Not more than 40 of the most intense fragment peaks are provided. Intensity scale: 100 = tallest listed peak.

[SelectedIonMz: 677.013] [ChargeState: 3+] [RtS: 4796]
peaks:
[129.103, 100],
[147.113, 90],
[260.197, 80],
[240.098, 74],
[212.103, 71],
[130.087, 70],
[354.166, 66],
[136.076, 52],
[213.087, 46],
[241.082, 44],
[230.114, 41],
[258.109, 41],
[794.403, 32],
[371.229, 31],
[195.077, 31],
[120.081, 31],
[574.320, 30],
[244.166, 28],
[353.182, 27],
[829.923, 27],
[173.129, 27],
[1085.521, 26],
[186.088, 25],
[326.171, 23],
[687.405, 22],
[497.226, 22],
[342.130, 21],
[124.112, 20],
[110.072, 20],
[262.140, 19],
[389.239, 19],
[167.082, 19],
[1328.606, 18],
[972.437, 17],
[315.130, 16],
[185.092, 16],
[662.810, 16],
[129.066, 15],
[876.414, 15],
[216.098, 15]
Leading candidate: QELASQAERAEELGQELK
Probability: 0.90
Modified residues: none; Calculated monoisotopic mass: 2028.0124 Da; Protein: Nuclear mitotic apparatus protein 1 (Numa1, E9Q7G0); Taxon: Mus musculus; Precursor neutral mass: 2028.017 Da; Order not shown by the fragments: Q1-E2, S5-E12, G14-Q15
Peaks accounted for:
  129.103 y1-H2O
  147.113 y1
  260.197 y2
  240.098 b2-H2O
  130.087 y1-NH3
  354.166 b3-NH3
  241.082 b2-NH3
  230.114 a2
  258.109 b2
  794.403 y14++
  371.229 y3-H2O
  574.320 y5
  353.182 b3-H2O
  829.923 y15++
  186.088 internal GQ
  687.405 y6
  389.239 y3
  315.130 internal GQE
  662.810 b12-H2O++
  876.414 b16-H2O++
  216.098 internal SQ

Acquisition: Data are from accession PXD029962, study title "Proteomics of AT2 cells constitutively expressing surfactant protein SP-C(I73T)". The sample is from Mus musculus. Sample conditions: strain: C57BL/6J; material: isolated lung alveolar type 2 cells; genotype: Sftpc I73T knock-in with Emc3 deletion in AT2 cells (I73T/CreERT;Emc3 flox/flox). The protease here was trypsin. Instrument and fragmentation method: Q Exactive HF, HCD.